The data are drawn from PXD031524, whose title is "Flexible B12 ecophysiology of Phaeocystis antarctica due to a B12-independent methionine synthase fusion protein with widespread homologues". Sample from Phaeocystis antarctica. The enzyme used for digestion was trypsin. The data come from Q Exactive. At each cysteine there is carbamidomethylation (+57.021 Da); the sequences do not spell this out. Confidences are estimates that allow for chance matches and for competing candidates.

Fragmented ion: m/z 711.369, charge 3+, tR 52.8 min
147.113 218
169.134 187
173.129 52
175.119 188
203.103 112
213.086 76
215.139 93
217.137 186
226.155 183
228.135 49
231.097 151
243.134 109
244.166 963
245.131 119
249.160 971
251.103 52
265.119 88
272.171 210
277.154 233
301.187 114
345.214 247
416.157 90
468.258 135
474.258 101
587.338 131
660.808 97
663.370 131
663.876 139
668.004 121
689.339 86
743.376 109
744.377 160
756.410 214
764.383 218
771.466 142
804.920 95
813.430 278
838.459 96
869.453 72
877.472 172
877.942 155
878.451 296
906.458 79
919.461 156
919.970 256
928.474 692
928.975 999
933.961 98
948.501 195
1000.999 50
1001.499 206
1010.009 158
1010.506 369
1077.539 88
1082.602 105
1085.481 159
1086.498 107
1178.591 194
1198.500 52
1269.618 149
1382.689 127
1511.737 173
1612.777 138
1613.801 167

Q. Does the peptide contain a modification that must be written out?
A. None.

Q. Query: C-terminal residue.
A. K, that is, lysine.

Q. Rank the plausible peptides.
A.
- IYTENGESRPVDAIIETPK [99%]

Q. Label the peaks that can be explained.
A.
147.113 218 y1
169.134 187 unassigned
173.129 52 unassigned
175.119 188 unassigned
203.103 112 int TE-CO
213.086 76 int TE-H2O
215.139 93 int IE-CO
217.137 186 unassigned
226.155 183 y2-H2O
228.135 49 unassigned
231.097 151 int TE
243.134 109 int IE
244.166 963 y2
245.131 119 unassigned
249.160 971 a2
251.103 52 unassigned
265.119 88 int YT
272.171 210 unassigned
277.154 233 b2
301.187 114 unassigned
345.214 247 y3
416.157 90 unassigned
468.258 135 int RPVD
474.258 101 y4
587.338 131 y5
660.808 97 unassigned
663.370 131 y12 2+
663.876 139 y12 2+ 13C
668.004 121 unassigned
689.339 86 unassigned
743.376 109 unassigned
744.377 160 unassigned
756.410 214 y14 2+
764.383 218 b14-H2O 2+
771.466 142 y7
804.920 95 y15-NH3 2+
813.430 278 y15 2+
838.459 96 unassigned
869.453 72 y8-NH3
877.472 172 unassigned
877.942 155 y16 2+
878.451 296 y16 2+ 13C
906.458 79 unassigned
919.461 156 y17-H2O 2+
919.970 256 y17-NH3 2+
928.474 692 y17 2+
928.975 999 y17 2+ 13C
933.961 98 unassigned
948.501 195 unassigned
1000.999 50 y18-H2O 2+
1001.499 206 y18-NH3 2+
1010.009 158 y18 2+
1010.506 369 y18 2+ 13C
1077.539 88 unassigned
1082.602 105 y10
1085.481 159 unassigned
1086.498 107 unassigned
1178.591 194 unassigned
1198.500 52 unassigned
1269.618 149 unassigned
1382.689 127 unassigned
1511.737 173 unassigned
1612.777 138 unassigned
1613.801 167 unassigned

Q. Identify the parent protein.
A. Uncharacterized protein (PANT1444_LOCUS11869, A0A7S0HR61), residues 122 to 140.

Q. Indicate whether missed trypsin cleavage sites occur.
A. Missed sites: 0.

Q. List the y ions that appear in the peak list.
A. y1, y2, y3, y4, y5, y7, y10, y12, y14, y15, y16, y17 and y18.